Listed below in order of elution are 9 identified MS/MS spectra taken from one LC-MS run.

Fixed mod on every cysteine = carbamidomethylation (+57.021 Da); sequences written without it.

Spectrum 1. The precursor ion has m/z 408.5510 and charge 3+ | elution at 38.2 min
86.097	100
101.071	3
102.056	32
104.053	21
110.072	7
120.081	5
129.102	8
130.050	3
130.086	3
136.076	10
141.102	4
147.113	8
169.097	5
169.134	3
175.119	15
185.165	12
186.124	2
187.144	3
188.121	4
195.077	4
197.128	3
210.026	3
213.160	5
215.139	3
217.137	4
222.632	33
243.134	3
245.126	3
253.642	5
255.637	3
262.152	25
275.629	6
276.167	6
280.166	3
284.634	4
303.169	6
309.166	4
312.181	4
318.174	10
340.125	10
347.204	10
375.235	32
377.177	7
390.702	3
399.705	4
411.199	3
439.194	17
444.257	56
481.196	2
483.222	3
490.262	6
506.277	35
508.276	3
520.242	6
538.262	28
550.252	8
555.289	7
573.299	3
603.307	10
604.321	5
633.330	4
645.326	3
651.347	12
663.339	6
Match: DSHVVIEPATR
Match confidence: near certain
Runners-up: none in contention
Mods: none
Species: Pristionchus pacificus
Interpreted peaks: 86.097 imm L/I, 102.056 imm E, 110.072 imm H, 141.102 internal PA-CO, 169.097 internal PA, 175.119 y(1)+, 185.165 internal VI-CO, 213.160 internal VI, 215.139 internal IE-CO, 222.632 y(4)++, 243.134 internal IE, 276.167 y(2)+, 340.125 b(3)+, 347.204 y(3)+, 390.702 b(7)++, 411.199 a(4)+, 439.194 b(4)+, 444.257 y(4)+, 538.262 b(5)+, 555.289 y(5)-H2O+, 573.299 y(5)+, 633.330 b(6)-H2O+, 651.347 b(6)+

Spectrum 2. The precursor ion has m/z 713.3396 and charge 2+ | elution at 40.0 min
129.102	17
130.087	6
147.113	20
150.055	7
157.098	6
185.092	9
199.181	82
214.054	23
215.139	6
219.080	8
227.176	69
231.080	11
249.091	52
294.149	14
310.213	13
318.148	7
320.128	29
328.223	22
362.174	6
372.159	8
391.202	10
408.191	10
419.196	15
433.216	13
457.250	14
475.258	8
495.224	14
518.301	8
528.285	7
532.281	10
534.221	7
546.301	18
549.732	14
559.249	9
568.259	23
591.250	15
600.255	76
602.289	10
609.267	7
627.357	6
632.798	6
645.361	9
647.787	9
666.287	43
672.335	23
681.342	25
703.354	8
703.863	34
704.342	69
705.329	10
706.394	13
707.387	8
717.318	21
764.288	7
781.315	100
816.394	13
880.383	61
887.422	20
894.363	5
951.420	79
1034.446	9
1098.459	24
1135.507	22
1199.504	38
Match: LLTM(+15.99)AVDGNSNM(+15.99)K
Match confidence: near certain
Runners-up: none in contention
Mods: oxidation on M4 and oxidation on M12
Species: Pristionchus pacificus
Interpreted peaks: 129.102 y(1)-H2O+, 130.087 y(1)-NH3+, 147.113 y(1)+, 199.181 a(2)+, 215.139 internal LT, 219.080 internal M(+15.99)A, 227.176 b(2)+, 231.080 internal TM(+15.99)-H2O, 249.091 internal TM(+15.99), 294.149 y(2)+, 310.213 b(3)-H2O+, 318.148 internal M(+15.99)AV, 320.128 internal TM(+15.99)A, 328.223 b(3)+, 362.174 internal LTM(+15.99), 408.191 y(3)+, 419.196 internal TM(+15.99)AV, 457.250 b(4)-H2O+, 475.258 b(4)+, 495.224 y(4)+, 518.301 a(5)+, 528.285 b(5)-H2O+, 546.301 b(5)+, 549.732 y(10)++, 568.259 y(11)-CH4SO++, 591.250 y(5)-H2O+, 600.255 y(11)++, 602.289 y(6)-CH4SO+, 609.267 y(5)+, 627.357 b(6)-H2O+, 645.361 b(6)+, 647.787 y(12)-H2O++, 666.287 y(6)+, 681.342 prec-CH4SO++, 717.318 y(7)-CH4SO+, 764.288 y(7)-NH3+, 781.315 y(7)+, 880.383 y(8)+, 887.422 y(9)-CH4SO+, 951.420 y(9)+, 1098.459 y(10)+, 1135.507 y(11)-CH4SO+, 1199.504 y(11)+

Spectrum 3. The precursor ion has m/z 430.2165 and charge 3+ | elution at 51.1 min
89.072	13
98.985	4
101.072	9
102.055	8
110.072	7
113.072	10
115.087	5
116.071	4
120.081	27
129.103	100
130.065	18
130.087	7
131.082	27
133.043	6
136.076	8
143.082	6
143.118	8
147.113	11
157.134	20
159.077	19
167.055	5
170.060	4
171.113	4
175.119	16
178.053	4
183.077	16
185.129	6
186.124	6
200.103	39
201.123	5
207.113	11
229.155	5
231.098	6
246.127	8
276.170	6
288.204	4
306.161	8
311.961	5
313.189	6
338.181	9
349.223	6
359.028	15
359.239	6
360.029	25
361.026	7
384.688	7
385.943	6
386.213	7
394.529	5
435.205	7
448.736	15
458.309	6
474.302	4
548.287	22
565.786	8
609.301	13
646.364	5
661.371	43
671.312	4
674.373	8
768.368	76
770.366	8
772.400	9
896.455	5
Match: ASSFKPGFEYR
Match confidence: near certain
Runners-up: none in contention
Mods: none
Species: Pristionchus pacificus
Interpreted peaks: 102.055 imm E, 120.081 imm F, 131.082 a(2)+, 136.076 imm Y, 159.077 b(2)+, 175.119 y(1)+, 338.181 y(2)+, 384.688 y(6)++, 448.736 y(7)++, 565.786 y(9)++, 609.301 y(10)++, 671.312 y(5)+, 768.368 y(6)+, 896.455 y(7)+

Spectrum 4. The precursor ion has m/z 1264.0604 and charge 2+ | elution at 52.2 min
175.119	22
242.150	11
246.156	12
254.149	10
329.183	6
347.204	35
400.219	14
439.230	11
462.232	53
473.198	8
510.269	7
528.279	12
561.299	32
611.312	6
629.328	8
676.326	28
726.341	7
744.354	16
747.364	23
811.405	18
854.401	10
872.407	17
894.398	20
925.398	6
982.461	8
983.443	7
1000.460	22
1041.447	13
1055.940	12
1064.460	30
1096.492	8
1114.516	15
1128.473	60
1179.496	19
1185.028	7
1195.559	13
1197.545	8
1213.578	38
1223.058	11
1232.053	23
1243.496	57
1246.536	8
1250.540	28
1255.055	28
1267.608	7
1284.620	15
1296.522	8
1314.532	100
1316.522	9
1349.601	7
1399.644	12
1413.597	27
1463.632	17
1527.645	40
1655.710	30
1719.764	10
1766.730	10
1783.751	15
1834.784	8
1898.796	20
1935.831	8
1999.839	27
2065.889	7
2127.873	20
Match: ASLQGATDQQNVADSM(+15.99)M(+15.99)ADVDTAR
Match confidence: near certain
Runners-up: none in contention
Mods: oxidation on M16 and oxidation on M17
Species: Pristionchus pacificus
Interpreted peaks: 175.119 y(1)+, 242.150 internal LQ, 246.156 y(2)+, 254.149 b(3)-H2O+, 329.183 internal SLQ, 347.204 y(3)+, 400.219 b(4)+, 439.230 b(5)-H2O+, 462.232 y(4)+, 473.198 internal TDQQ, 510.269 b(6)-H2O+, 528.279 b(6)+, 561.299 y(5)+, 611.312 b(7)-H2O+, 629.328 b(7)+, 676.326 y(6)+, 726.341 b(8)-H2O+, 744.354 b(8)+, 747.364 y(7)+, 854.401 b(9)-H2O+, 872.407 b(9)+, 894.398 y(8)+, 982.461 b(10)-H2O+, 983.443 b(10)-NH3+, 1000.460 b(10)+, 1041.447 y(9)+, 1055.940 y(20)-NH3++, 1064.460 y(20)++, 1096.492 b(11)-H2O+, 1114.516 b(11)+, 1128.473 y(10)+, 1179.496 y(11)-CH4SO+, 1185.028 y(22)++, 1195.559 b(12)-H2O+, 1213.578 b(12)+, 1232.053 prec-CH4SO++, 1243.496 y(11)+, 1250.540 y(12)-CH4SO+, 1255.055 prec-H2O++, 1267.608 b(13)-NH3+, 1284.620 b(13)+, 1296.522 y(12)-H2O+, 1314.532 y(12)+, 1349.601 y(13)-CH4SO+, 1399.644 b(14)+, 1413.597 y(13)+, 1527.645 y(14)+, 1655.710 y(15)+, 1719.764 y(16)-CH4SO+, 1766.730 y(16)-NH3+, 1783.751 y(16)+, 1834.784 b(18)-NH3+, 1898.796 y(17)+, 1935.831 y(18)-CH4SO+, 1999.839 y(18)+, 2065.889 b(20)+, 2127.873 y(20)+

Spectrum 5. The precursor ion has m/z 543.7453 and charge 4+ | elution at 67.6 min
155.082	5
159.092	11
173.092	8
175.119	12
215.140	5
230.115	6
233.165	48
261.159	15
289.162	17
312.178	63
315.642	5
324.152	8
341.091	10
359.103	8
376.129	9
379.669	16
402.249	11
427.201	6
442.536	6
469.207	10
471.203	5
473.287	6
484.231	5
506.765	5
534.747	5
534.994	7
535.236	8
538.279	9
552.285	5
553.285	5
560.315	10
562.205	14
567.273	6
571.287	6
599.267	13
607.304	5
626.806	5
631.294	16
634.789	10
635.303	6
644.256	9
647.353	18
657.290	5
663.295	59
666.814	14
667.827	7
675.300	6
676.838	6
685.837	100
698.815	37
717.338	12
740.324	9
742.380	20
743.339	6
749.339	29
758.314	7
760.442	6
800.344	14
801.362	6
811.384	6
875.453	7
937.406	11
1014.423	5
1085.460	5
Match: QSCWLTAGALM(+15.99)HGVCGDHR
Match confidence: near certain
Runners-up: none in contention
Mods: oxidation on M11
Species: Pristionchus pacificus
Interpreted peaks: 155.082 internal TA-H2O, 159.092 imm W, 173.092 internal TA, 175.119 y(1)+, 215.140 internal LT, 230.115 internal TAG, 312.178 y(2)+, 359.103 b(3)-NH3+, 376.129 b(3)+, 427.201 y(3)+, 442.536 y(12)+++, 469.207 y(8)++, 484.231 y(4)+, 562.205 b(4)+, 599.267 y(10)++, 631.294 y(12)-CH4SO++, 634.789 y(11)++, 644.256 y(5)+, 657.290 b(5)-H2O+, 663.295 y(12)++, 666.814 y(13)-CH4SO++, 675.300 b(5)+, 698.815 y(13)++, 717.338 y(14)-CH4SO++, 740.324 y(14)-H2O++, 749.339 y(14)++, 800.344 y(7)+, 937.406 y(8)+

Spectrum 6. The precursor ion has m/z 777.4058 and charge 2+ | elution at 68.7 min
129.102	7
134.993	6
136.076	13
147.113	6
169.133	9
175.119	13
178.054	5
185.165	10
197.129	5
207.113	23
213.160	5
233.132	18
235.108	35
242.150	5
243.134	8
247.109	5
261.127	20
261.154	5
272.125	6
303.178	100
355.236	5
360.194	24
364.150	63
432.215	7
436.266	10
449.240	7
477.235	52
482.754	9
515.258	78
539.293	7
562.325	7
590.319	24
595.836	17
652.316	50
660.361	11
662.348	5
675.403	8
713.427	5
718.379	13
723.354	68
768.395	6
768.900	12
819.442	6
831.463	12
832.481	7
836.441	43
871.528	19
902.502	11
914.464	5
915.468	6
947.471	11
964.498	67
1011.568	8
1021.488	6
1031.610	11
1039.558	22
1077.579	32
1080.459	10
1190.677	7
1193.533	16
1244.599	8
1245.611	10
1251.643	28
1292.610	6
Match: AYELIQIAHPDQR
Match confidence: near certain
Runners-up: none in contention
Mods: none
Interpreted peaks: 136.076 imm Y, 175.119 y(1)+, 207.113 a(2)+, 235.108 b(2)+, 242.150 internal IQ, 243.134 internal EL, 303.178 y(2)+, 355.236 internal LIQ, 364.150 b(3)+, 449.240 a(4)+, 477.235 b(4)+, 482.754 y(8)++, 515.258 y(4)+, 539.293 y(9)++, 562.325 a(5)+, 590.319 b(5)+, 595.836 y(10)++, 652.316 y(5)+, 660.361 y(11)++, 718.379 b(6)+, 723.354 y(6)+, 768.900 prec-NH3++, 831.463 b(7)+, 836.441 y(7)+, 902.502 b(8)+, 947.471 y(8)-NH3+, 964.498 y(8)+, 1011.568 a(9)+, 1039.558 b(9)+, 1077.579 y(9)+, 1251.643 b(11)+

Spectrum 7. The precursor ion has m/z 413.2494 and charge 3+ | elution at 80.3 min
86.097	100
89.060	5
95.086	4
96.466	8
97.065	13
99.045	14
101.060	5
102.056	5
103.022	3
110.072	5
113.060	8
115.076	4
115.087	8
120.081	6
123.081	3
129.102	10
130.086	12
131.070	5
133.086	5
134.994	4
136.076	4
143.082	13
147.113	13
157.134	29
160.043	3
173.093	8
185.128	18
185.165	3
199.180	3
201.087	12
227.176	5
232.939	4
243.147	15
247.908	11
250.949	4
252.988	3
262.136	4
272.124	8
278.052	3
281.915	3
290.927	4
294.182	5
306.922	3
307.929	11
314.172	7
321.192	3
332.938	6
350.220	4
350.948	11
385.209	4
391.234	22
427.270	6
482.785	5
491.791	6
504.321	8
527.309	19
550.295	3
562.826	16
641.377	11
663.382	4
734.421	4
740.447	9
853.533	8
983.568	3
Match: LAAELVHLPFK
Match confidence: near certain
Runners-up: none in contention
Mods: none
Species: Pristionchus pacificus
Interpreted peaks: 86.097 imm L/I, 102.056 imm E, 110.072 imm H, 115.087 internal AA-CO, 120.081 imm F, 129.102 y(1)-H2O+, 130.086 y(1)-NH3+, 143.082 internal AA, 147.113 y(1)+, 157.134 a(2)+, 173.093 internal AE-CO, 185.128 b(2)+, 201.087 internal AE, 272.124 internal AAE, 294.182 y(2)+, 314.172 internal AEL, 321.192 y(5)++, 350.220 internal LVH, 385.209 b(4)+, 391.234 y(3)+, 427.270 y(7)++, 482.785 y(8)-H2O++, 491.791 y(8)++, 504.321 y(4)+, 527.309 y(9)++, 562.826 y(10)++, 641.377 y(5)+, 734.421 b(7)+, 740.447 y(6)+, 853.533 y(7)+

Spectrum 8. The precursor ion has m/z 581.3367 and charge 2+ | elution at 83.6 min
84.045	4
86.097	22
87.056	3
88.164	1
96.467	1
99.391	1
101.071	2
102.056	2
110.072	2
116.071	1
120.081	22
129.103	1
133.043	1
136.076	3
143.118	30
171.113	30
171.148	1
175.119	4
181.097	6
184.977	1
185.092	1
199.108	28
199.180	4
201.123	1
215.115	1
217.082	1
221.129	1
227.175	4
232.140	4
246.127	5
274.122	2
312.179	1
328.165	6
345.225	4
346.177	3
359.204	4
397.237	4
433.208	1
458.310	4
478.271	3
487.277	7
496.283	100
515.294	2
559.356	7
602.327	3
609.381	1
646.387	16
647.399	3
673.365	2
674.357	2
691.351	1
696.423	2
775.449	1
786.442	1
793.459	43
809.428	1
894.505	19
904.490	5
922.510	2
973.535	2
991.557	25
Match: AVPTFSTLLGR
Match confidence: near certain
Runners-up: none in contention
Mods: none
Interpreted peaks: 86.097 imm L/I, 120.081 imm F, 143.118 a(2)+, 171.113 b(2)+, 175.119 y(1)+, 181.097 internal PT-H2O, 199.108 internal PT, 199.180 internal LL-CO, 215.115 y(2)-NH3+, 227.175 internal LL, 232.140 y(2)+, 328.165 internal PTF-H2O, 345.225 y(3)+, 346.177 internal PTF, 433.208 internal PTFS, 458.310 y(4)+, 487.277 y(9)-H2O++, 496.283 y(9)++, 559.356 y(5)+, 646.387 y(6)+, 775.449 y(7)-H2O+, 793.459 y(7)+, 894.505 y(8)+, 991.557 y(9)+

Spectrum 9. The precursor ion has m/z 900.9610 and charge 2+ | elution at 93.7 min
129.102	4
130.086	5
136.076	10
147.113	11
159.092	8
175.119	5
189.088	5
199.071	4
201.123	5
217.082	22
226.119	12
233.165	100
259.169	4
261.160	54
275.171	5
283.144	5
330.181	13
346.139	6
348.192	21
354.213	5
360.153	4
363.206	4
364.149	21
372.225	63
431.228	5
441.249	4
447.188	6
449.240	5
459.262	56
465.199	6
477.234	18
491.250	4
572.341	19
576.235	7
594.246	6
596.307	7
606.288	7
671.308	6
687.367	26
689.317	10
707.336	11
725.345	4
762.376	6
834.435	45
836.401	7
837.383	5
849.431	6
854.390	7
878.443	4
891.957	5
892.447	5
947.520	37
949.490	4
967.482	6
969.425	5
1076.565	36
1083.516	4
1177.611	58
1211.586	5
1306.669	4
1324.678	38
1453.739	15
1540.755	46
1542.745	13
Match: FLSEFTELFDISPQK
Match confidence: near certain
Runners-up: none in contention
Mods: none
Species: Pristionchus pacificus
Interpreted peaks: 129.102 y(1)-H2O+, 130.086 y(1)-NH3+, 147.113 y(1)+, 189.088 internal SE-CO, 199.071 internal SE-H2O, 201.123 internal LS, 217.082 internal SE, 226.119 internal PQ, 233.165 a(2)+, 261.160 b(2)+, 275.171 y(2)+, 330.181 b(3)-H2O+, 346.139 internal SEF-H2O, 348.192 b(3)+, 354.213 y(3)-H2O+, 364.149 internal SEF, 372.225 y(3)+, 441.249 y(4)-H2O+, 449.240 a(4)+, 459.262 y(4)+, 465.199 internal SEFT, 477.234 b(4)+, 491.250 internal FTEL, 572.341 y(5)+, 606.288 b(5)-H2O+, 687.367 y(6)+, 707.336 b(6)-H2O+, 725.345 b(6)+, 834.435 y(7)+, 854.390 b(7)+, 891.957 prec-H2O++, 892.447 prec-NH3++, 947.520 y(8)+, 967.482 b(8)+, 1076.565 y(9)+, 1177.611 y(10)+, 1306.669 y(11)-H2O+, 1324.678 y(11)+, 1540.755 y(13)+

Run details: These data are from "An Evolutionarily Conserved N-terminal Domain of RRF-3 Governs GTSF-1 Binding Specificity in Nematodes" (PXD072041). The study covers Caenorhabditis briggsae and Pristionchus pacificus. The sample: material: whole animals (gravid adults); genotype: wild type; treatment: IgG control (rabbit IgG); time: adult; extract: immunoprecipitation. Digest: trypsin. MS instrument: Q Exactive Plus | fragmentation: HCD.